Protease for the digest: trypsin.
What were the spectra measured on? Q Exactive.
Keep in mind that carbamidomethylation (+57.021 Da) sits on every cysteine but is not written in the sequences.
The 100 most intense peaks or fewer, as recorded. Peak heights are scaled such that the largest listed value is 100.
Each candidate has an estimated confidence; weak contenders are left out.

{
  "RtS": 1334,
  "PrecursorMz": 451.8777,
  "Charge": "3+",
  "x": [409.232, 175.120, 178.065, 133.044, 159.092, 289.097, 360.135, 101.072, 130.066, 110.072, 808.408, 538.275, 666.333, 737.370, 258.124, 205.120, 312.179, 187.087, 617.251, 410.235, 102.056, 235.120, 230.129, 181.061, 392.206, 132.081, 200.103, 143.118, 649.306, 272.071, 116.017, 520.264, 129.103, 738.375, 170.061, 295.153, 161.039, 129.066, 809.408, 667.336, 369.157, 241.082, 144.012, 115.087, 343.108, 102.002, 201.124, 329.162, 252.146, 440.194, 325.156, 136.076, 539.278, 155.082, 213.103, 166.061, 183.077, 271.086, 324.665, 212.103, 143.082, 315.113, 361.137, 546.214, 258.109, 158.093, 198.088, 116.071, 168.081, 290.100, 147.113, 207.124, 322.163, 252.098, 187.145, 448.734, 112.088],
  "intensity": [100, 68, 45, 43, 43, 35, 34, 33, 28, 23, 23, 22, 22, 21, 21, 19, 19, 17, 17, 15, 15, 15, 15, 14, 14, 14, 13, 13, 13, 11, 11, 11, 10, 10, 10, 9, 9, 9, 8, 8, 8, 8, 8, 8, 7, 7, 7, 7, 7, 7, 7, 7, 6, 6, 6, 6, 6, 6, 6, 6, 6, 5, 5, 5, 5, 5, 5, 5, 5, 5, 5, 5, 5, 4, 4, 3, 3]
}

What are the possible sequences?
CQAWAAQEPHR
Chance of being right: 99%
Runners-up: none

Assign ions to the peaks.
101.072: imm Q
102.056: imm E
110.072: imm H
112.088: imm R-17
115.087: int(AA-28)
133.044: a1
143.082: int(AA)
158.093: y1-17
159.092: imm W
175.120: y1
200.103: int(QA)
205.120: y3^2
207.124: int(PH-28)
230.129: int(AW-28)
235.120: int(PH)
258.109: int(QE)
258.124: int(AW)
271.086: b2-18
272.071: b2-17
289.097: b2
290.100: b2 M+1
295.153: y2-17
312.179: y2
324.665: y5-18^2
325.156: y5-17^2
329.162: int(AWA)
343.108: b3-17
360.135: b3
361.137: b3 M+1
392.206: y3-17
409.232: y3
410.235: y3 M+1
520.264: y4-18
538.275: y4
539.278: y4 M+1
546.214: b4
617.251: b5
649.306: y5-17
666.333: y5
667.336: y5 M+1
737.370: y6
738.375: y6 M+1
808.408: y7
809.408: y7 M+1

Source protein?
Plasminogen (PLG, P80010), residues 30 to 40.

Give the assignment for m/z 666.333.
mz=666.333; ion=y5; description=the last 5 residues (QEPHR), charge 1+

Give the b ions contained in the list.
b2, b3, b4 and b5.

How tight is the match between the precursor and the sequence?
Theoretical m/z 451.8754; mass error +5.1 ppm.